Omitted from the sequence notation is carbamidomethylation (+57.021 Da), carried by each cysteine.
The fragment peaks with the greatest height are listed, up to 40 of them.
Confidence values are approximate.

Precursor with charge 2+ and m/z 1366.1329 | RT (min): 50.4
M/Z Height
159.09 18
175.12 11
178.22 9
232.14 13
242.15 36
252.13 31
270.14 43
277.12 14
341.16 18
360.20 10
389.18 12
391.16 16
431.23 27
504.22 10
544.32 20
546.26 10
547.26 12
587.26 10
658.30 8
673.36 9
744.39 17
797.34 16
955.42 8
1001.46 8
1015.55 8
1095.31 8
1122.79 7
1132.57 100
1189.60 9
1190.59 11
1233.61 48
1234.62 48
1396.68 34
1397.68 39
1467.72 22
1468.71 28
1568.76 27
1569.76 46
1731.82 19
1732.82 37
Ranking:
* (+42.01)-NIFENPGWYTAYTPYQAEIAQGR, 70%
Peak labels:
* 159.09 = Imm-W
* 175.12 = y1
* 232.14 = y2
* 242.15 = a2
* 252.13 = b2-H2O
* 270.14 = b2
* 277.12 = FE internal
* 341.16 = PGW internal
* 360.20 = y3
* 389.18 = PYQ internal
* 391.16 = FEN internal
* 431.23 = y4
* 504.22 = PGWY internal
* 544.32 = y5
* 546.26 = b4
* 673.36 = y6
* 744.39 = y7
* 797.34 = b7-NH3
* 1132.57 = y10
* 1233.61 = y11
* 1234.62 = y11 13C
* 1396.68 = y12
* 1397.68 = y12 13C
* 1467.72 = y13
* 1468.71 = y13 13C
* 1568.76 = y14
* 1569.76 = y14 13C
* 1731.82 = y15
* 1732.82 = y15 13C

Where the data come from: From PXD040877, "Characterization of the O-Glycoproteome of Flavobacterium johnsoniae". Organism(s): Flavobacterium johnsoniae UW101. Sample conditions: strain: UW101; material: soluble fraction; extract: SDS-PAGE gel bands, trypsin digest. Proteins were digested with trypsin. Acquired on Orbitrap Fusion Lumos.